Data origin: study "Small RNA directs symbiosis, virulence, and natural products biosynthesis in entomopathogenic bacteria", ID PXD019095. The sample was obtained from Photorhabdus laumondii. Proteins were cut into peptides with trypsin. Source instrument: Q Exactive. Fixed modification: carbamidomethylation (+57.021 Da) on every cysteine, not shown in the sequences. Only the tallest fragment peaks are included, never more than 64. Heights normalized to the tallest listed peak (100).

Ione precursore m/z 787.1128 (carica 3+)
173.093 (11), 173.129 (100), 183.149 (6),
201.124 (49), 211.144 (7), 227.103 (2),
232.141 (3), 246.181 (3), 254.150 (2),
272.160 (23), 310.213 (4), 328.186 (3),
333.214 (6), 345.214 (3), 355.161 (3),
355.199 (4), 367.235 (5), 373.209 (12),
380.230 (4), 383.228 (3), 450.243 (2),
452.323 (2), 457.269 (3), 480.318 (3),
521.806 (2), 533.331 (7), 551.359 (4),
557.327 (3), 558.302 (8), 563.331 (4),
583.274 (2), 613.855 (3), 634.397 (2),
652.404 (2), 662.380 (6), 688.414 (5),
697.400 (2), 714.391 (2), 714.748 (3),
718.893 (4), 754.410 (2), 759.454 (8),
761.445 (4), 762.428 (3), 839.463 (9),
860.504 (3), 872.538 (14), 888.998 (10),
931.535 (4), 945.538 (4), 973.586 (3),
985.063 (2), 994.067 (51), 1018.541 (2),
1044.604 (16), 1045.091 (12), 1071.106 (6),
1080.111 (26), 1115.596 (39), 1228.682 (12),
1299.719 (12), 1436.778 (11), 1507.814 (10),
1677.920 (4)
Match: SIATPLVGIAHALPEQVESLSVK
P(correct): 0.99
Chemical formula: C106H179N27O33; Calculated mass: 2358.3159 Da; Source protein: Regulatory protein RecX (GPY51_20635, A0A6L9JU29); Location: 82-104; Residues whose order the peaks leave open: S1-I2, G8-I9, E15-Q16, S19-L20, V22-K23
Identified fragments:
173.093 (11) "internal AT", 173.129 (100) "a2", 183.149 (6) "internal PL-CO",
201.124 (49) "b2", 211.144 (7) "internal PL", 227.103 (2) "internal PE",
232.141 (3) "?", 246.181 (3) "y2", 254.150 (2) "b3-H2O",
272.160 (23) "b3", 310.213 (4) "internal PLV", 328.186 (3) "?",
333.214 (6) "y3", 345.214 (3) "a4", 355.161 (3) "internal PEQ",
355.199 (4) "b4-H2O", 367.235 (5) "internal PLVG", 373.209 (12) "b4",
380.230 (4) "?", 383.228 (3) "internal IATP", 450.243 (2) "?",
452.323 (2) "?", 457.269 (3) "?", 480.318 (3) "internal PLVGI",
521.806 (2) "b11-H2O^2+", 533.331 (7) "y5", 551.359 (4) "internal PLVGIA",
557.327 (3) "b12-H2O^2+", 558.302 (8) "y10^2+", 563.331 (4) "?",
583.274 (2) "internal PEQVE", 613.855 (3) "?", 634.397 (2) "?",
652.404 (2) "?", 662.380 (6) "y6", 688.414 (5) "?",
697.400 (2) "?", 714.391 (2) "?", 714.748 (3) "?",
718.893 (4) "y13^2+", 754.410 (2) "y14^2+", 759.454 (8) "?",
761.445 (4) "y7", 762.428 (3) "?", 839.463 (9) "y16^2+",
860.504 (3) "?", 872.538 (14) "?", 888.998 (10) "y17^2+",
931.535 (4) "?", 945.538 (4) "y18^2+", 973.586 (3) "?",
985.063 (2) "y19-H2O^2+", 994.067 (51) "y19^2+", 1018.541 (2) "y9",
1044.604 (16) "?", 1045.091 (12) "?", 1071.106 (6) "y21-H2O^2+",
1080.111 (26) "y21^2+", 1115.596 (39) "y10", 1228.682 (12) "y11",
1299.719 (12) "y12", 1436.778 (11) "y13", 1507.814 (10) "y14",
1677.920 (4) "y16"